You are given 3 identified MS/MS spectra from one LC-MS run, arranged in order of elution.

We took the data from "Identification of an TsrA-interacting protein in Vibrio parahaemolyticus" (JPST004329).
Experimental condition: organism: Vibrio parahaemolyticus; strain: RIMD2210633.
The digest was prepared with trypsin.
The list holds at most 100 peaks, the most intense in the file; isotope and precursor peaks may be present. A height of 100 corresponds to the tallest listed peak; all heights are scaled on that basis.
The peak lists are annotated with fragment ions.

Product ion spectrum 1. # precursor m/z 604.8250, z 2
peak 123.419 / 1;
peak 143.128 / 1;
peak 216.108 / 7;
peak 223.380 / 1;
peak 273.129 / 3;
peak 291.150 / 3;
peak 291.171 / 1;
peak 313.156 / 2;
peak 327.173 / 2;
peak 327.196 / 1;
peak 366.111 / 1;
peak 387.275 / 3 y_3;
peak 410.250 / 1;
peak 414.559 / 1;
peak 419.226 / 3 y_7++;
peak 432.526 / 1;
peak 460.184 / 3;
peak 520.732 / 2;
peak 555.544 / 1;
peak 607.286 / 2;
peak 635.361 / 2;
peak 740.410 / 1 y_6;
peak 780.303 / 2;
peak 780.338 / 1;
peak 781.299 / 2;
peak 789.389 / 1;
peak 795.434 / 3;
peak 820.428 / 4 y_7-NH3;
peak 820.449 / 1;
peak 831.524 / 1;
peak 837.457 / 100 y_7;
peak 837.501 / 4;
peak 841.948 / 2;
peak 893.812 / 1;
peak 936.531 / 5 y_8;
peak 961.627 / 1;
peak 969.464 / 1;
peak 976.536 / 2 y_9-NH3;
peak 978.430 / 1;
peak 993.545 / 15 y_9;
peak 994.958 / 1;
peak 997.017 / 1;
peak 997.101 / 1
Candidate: SQGVPESHVIR 90%
PTMs: none
Theoretical neutral mass: 1207.6309 Da
Bonds covered: 5 of 10
Observed mass: 1207.635 Da

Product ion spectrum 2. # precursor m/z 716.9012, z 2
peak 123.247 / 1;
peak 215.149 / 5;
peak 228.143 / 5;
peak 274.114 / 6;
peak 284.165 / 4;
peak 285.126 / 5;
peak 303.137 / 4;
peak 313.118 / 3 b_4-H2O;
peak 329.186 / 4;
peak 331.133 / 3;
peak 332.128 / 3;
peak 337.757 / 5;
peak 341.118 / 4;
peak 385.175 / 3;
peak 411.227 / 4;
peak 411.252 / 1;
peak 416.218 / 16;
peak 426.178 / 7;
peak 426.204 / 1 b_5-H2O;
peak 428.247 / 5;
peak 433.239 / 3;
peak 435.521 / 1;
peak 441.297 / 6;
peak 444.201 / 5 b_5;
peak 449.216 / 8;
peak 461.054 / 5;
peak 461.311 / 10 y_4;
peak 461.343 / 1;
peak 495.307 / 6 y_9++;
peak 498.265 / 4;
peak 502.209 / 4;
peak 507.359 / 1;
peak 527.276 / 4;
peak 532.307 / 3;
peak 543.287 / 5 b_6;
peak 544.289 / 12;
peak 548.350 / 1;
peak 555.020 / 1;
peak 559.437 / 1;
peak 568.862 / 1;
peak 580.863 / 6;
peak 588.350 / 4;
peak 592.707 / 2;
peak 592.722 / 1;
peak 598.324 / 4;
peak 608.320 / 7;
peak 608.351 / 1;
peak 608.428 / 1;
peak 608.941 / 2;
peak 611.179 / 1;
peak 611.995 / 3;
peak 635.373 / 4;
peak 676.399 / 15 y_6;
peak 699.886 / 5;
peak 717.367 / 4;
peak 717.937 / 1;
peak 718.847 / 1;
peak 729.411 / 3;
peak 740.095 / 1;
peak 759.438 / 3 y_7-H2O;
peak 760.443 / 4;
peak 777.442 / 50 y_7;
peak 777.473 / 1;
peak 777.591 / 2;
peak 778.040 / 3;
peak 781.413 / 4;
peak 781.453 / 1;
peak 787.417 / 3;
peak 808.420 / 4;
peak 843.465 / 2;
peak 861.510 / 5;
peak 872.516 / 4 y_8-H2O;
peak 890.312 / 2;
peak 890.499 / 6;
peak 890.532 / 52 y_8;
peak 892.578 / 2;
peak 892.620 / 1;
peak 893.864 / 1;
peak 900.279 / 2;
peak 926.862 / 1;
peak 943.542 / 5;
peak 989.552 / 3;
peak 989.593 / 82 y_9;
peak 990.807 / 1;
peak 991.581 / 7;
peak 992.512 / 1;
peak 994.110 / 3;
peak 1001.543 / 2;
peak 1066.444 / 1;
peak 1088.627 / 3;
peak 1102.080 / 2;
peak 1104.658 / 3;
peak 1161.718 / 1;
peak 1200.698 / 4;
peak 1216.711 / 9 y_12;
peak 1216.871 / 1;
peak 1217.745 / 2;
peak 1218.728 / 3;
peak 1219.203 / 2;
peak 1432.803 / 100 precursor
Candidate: SEGGIVLTSQSVKK 90%
PTMs: none
Theoretical neutral mass: 1431.7933 Da
Bonds covered: 6 of 13
Observed mass: 1431.788 Da

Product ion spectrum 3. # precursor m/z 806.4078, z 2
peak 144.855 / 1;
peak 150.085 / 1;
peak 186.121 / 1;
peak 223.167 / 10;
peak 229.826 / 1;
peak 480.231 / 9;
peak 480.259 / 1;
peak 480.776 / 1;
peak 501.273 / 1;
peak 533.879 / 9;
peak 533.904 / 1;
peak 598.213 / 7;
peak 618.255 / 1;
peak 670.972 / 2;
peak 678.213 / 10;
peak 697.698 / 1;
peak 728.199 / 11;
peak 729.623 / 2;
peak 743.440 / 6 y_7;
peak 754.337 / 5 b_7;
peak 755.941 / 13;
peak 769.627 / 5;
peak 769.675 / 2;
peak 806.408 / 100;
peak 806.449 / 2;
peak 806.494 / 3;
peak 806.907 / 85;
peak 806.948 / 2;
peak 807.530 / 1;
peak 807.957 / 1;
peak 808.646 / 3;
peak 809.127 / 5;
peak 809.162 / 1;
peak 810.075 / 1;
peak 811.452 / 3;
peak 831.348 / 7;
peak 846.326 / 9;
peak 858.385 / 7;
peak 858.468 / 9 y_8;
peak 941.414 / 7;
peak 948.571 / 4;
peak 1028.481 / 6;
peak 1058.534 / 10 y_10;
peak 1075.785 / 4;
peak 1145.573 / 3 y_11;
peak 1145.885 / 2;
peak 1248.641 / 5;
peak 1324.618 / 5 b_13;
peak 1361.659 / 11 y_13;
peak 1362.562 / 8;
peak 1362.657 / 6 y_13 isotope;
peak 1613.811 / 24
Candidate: HIDTSEADAAIAELR 90%
PTMs: none
Theoretical neutral mass: 1610.7900 Da
Bonds covered: 6 of 14
Observed mass: 1610.801 Da